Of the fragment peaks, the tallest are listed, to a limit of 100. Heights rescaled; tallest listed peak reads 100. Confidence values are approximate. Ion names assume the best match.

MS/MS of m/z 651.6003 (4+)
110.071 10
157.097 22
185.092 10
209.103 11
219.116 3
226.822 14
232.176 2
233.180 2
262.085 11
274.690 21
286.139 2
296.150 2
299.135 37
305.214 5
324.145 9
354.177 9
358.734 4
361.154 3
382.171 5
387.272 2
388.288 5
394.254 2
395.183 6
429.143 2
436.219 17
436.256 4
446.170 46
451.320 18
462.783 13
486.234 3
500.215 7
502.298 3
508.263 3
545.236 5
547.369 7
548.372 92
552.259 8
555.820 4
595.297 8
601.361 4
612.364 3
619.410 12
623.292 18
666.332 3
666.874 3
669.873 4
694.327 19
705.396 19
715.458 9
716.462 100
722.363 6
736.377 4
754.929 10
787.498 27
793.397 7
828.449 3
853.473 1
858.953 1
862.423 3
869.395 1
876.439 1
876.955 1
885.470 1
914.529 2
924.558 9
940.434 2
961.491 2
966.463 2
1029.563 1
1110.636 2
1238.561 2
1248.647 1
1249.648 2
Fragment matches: 387.272 = y_3 +VLR, 502.298 = y_4 +D, 601.361 = y_5 +V, 914.529 = y_8 +EAL, 1029.563 = y_9 +D, 436.256 = b_1 +[TMTpro]-M, 736.377 = b_3 +WN, 305.214 = whole tag
Peptide call: [TMTpro]-MWNYK[TMTpro]NEDEALVDVLR
Chance of being right: 0.90
PTMs: a TMTpro tag on the N-terminus and a TMTpro tag on K5
Elemental formula: C104[13C]14H185N25[15N]4O34S
Calculated monoisotopic mass: 2602.3711 Da
Share of listed intensity explained: 4%
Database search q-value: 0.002
Source protein: Leucine dehydrogenase (Bd2028, Q6MLI1)
Location: 51-66
Species: Bdellovibrio bacteriovorus
Measured neutral mass: 2602.372 Da

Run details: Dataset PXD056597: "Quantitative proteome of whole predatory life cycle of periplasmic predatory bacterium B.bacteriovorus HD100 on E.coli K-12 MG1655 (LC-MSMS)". The analysed material came from Bdellovibrio bacteriovorus HD100. Sample details: strain: HD100 and K-12 MG1655; material: cell pellet; genotype: wild type; medium: Ca/HEPES buffer. For digestion, trypsin was used. Mass spectrometer used: Orbitrap Fusion Lumos.